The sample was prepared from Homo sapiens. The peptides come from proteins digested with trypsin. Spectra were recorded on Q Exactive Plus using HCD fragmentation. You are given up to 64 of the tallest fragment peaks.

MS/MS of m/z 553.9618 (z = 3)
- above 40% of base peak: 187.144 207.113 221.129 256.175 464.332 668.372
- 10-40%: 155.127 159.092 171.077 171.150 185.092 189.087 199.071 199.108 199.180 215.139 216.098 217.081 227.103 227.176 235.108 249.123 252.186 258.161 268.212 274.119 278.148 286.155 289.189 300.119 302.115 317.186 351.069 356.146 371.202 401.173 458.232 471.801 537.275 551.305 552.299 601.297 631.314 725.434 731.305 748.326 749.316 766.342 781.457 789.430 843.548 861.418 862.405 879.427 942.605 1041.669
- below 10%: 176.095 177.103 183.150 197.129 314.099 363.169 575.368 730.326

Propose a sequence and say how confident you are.
TFNTSTGGLLLPSDTK[Label:13C(6)15N(2)], probability 99%

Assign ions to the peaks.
{"155.127": "y1", "256.175": "y2", "371.202": "y3", "458.232": "y4", "278.148": "y5++", "668.372": "y6", "781.457": "y7", "249.123": "b2", "363.169": "b3", "766.342": "b8", "879.427": "b9", "177.103": "y3-H2O++", "537.275": "y5-H2O", "748.326": "b8-H2O", "749.316": "b8-NH3", "861.418": "b9-H2O", "862.405": "b9-NH3", "221.129": "a2", "216.098": "internal TGG", "300.119": "internal PSD"}

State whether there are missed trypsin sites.
No missed sites.

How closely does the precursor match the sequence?
Taking 553.9608 as the calculated m/z, the error equals +1.7 ppm.